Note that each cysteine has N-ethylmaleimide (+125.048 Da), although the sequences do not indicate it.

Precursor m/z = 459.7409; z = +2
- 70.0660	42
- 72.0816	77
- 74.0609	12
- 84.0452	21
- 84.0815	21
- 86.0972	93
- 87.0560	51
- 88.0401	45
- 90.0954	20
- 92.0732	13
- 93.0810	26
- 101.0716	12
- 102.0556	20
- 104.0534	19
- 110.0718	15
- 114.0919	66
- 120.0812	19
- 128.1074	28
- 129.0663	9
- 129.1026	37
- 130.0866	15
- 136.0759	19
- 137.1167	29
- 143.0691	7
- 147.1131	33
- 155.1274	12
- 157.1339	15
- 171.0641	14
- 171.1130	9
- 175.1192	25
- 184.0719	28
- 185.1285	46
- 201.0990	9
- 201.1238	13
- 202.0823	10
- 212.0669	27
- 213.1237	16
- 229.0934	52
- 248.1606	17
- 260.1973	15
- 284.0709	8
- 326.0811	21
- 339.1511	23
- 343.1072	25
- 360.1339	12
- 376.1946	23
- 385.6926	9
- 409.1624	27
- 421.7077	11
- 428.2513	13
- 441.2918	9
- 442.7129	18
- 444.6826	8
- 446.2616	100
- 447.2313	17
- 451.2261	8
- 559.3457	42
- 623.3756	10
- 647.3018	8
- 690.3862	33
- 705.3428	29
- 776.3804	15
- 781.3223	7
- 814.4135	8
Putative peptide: NNMLPTTK (secure, 99%)
Elemental formula: C38H67N11O13S; Share of listed intensity explained: 43%; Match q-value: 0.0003; Precursor neutral mass: 917.467 Da; Residues whose order the peaks leave open: P5-T6
Peaks accounted for:
| m/z | ion |
|---|---|
| 70.07 | immonium P |
| 74.06 | immonium T |
| 84.08 | immonium K-NH3 |
| 86.10 | immonium L/I |
| 87.06 | a1 |
| 104.05 | immonium M |
| 129.10 | y1-H2O |
| 130.09 | y1-NH3 |
| 147.11 | y1 |
| 201.10 | a2 |
| 212.07 | b2-NH3 |
| 229.09 | b2 |
| 248.16 | y2 |
| 343.11 | b3-NH3 |
| 360.13 | b3 |
| 428.25 | y4-H2O |
| 446.26 | y4 |
| 451.23 | prec-NH3 2+ |
| 559.35 | y5 |
| 690.39 | y6 |

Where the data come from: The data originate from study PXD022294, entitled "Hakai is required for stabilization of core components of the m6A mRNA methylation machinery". The biological source of the sample is Drosophila melanogaster. Sample conditions: strain: S2R+; material: cells; silac mix: Hakai knockdown (heavy) vs lacZ control knockdown (light), forward. Cleavage enzyme: trypsin. MS2 spectra: HCD, acquired on Q Exactive Plus.